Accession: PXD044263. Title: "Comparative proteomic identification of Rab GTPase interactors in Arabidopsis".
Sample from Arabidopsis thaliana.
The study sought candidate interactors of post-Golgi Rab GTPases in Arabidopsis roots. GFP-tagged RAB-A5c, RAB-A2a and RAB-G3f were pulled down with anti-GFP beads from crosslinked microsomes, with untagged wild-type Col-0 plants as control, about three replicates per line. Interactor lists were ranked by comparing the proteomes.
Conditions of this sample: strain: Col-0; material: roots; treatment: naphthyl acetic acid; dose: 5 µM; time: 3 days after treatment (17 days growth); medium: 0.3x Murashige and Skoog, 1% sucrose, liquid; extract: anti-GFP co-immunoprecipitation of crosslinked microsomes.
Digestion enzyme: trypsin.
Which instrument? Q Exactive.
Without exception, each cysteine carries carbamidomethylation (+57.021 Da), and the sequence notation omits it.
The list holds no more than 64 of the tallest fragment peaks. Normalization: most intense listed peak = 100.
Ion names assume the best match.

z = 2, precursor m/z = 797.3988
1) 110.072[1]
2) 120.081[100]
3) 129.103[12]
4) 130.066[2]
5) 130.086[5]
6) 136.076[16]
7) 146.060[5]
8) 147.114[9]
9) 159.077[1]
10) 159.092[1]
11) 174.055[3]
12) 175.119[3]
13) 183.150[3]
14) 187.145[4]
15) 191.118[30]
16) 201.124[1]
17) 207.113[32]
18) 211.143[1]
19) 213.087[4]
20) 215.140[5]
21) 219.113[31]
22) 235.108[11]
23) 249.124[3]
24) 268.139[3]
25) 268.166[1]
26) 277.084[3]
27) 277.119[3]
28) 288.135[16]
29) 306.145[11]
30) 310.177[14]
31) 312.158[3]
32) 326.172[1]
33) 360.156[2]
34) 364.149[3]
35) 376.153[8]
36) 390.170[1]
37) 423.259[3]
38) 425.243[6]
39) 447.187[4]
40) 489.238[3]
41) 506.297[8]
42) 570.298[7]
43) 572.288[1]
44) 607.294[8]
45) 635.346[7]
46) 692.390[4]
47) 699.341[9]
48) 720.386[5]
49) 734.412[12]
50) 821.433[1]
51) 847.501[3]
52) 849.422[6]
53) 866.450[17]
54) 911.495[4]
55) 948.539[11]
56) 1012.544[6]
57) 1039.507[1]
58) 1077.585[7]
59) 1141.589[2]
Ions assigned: y(1) = 147.114 | y(2) = 310.177 | y(3) = 423.259 | y(4) = 570.298 | y(5) = 699.341 | y(7) = 911.495 | y(8) = 1012.544 | y(9) = 1141.589 | b(2) = 219.113 | b(3) = 306.145 | y(1)-H2O = 129.103 | y(1)-NH3 = 130.086 | y(4)-CH4SO = 506.297 | y(5)-CH4SO = 635.346 | y(6)-CH4SO = 734.412 | y(7)-CH4SO = 847.501 | y(8)-CH4SO = 948.539 | y(9)-CH4SO = 1077.585 | b(3)-H2O = 288.135 | a(2) = 191.118 | AS internal = 159.077 | TI-CO internal = 187.145 | SF-CO internal = 207.113 | TI internal = 215.140 | SF internal = 235.108 | FE-CO internal = 249.124 | EM[Oxidation] internal = 277.084 | FE internal = 277.119 | SFE internal = 364.149 | VEM[Oxidation] internal = 376.153 | EM[Oxidation]I internal = 390.170 | IVEM[Oxidation] internal = 489.238 | imm. F = 120.081 | imm. Y = 136.076
Putative peptide: FASFETIVEM[Oxidation]IYK
Chance of being right: 0.99
Next best: none found
Modifications: oxidation on M10
Formula: C75H112N14O22S
Calculated monoisotopic mass: 1592.7796 Da
Precursor error: +2.1 ppm
Matched intensity: 82%
Bonds covered: 10 of 12
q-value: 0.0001
Source protein: Mitochondrial phosphate carrier protein 3, mitochondrial (MPT3, Q9FMU6)
Protein's organism: Arabidopsis thaliana
Measured neutral mass: 1592.783 Da